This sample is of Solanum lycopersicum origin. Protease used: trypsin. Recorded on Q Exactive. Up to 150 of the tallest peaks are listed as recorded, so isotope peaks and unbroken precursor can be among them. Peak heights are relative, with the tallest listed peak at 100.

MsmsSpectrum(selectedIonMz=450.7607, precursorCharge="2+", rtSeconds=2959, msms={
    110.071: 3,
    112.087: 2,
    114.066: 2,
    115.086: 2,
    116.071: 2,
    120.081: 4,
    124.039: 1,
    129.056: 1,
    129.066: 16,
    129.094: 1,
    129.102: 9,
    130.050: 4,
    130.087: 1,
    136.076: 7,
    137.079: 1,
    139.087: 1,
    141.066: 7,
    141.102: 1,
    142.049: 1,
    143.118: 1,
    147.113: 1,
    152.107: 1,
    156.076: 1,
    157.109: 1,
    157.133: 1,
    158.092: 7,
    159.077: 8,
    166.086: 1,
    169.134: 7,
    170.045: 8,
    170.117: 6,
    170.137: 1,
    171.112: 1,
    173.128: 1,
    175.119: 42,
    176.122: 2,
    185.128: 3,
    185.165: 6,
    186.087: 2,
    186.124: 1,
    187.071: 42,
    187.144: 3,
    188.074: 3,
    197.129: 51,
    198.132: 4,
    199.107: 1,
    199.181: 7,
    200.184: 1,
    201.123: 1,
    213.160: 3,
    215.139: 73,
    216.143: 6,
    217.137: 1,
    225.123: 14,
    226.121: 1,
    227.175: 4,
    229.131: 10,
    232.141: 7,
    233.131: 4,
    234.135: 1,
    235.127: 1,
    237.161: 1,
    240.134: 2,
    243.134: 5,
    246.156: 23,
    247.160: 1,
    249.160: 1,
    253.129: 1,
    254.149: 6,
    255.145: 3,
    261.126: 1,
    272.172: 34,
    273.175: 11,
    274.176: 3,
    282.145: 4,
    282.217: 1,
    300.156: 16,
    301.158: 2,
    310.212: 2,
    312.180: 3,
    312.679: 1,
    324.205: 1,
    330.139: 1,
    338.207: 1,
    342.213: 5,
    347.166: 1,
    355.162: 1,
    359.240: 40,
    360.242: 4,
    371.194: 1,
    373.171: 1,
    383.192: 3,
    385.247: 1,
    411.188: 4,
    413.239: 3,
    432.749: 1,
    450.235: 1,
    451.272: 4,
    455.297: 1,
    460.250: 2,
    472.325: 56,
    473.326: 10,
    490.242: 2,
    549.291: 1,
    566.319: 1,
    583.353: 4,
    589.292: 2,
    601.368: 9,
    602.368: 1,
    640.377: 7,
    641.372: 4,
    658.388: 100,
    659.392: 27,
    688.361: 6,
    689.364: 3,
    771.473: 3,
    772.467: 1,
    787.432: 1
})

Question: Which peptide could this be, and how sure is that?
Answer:
1) EIGEIIAR (prob. 99%)

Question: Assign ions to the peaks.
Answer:
- y1 +R, 175.119
- y2 +A, 246.156
- y3 +I, 359.240
- y4 +I, 472.325
- y5 +E, 601.368
- y6 +G, 658.388
- y7 +I, 771.473
- b2 +EI, 243.134
- b3 +G, 300.156
- y1-H2O, 157.109
- y1-NH3, 158.092
- y2-NH3, 229.131
- y3-NH3, 342.213
- y4-NH3, 455.297
- y5-H2O, 583.353
- y6-H2O, 640.377
- b2-H2O, 225.123
- b3-H2O, 282.145
- b4-H2O, 411.188
- a2, 215.139
- internal IG-CO, 143.118
- internal IA-CO, 157.133
- internal GE-CO, 159.077
- internal IG, 171.112
- internal IA, 185.128
- internal GE, 187.071
- internal II-CO, 199.181
- internal II, 227.175
- internal IGEI, 413.239
- imm. R-NH3, 112.087
- y1 isotope, 176.122
- internal GE isotope, 188.074
- internal II-CO isotope, 200.184
- a2 isotope, 216.143
- y2 isotope, 247.160
- b3 isotope, 301.158
- y3 isotope, 360.242
- y4 isotope, 473.326
- y5 isotope, 602.368
- y6 isotope, 659.392

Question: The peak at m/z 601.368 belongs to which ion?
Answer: Ion y5 is the peak at m/z 601.368: the last 5 residues (EIIAR), charge 1+.

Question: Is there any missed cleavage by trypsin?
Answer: Zero.

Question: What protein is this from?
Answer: Chaperonin CPN60-2, mitochondrial (LOC101263320, A0A3Q7HGC8), residues 188 to 195; number of other genes with the same peptide: 1.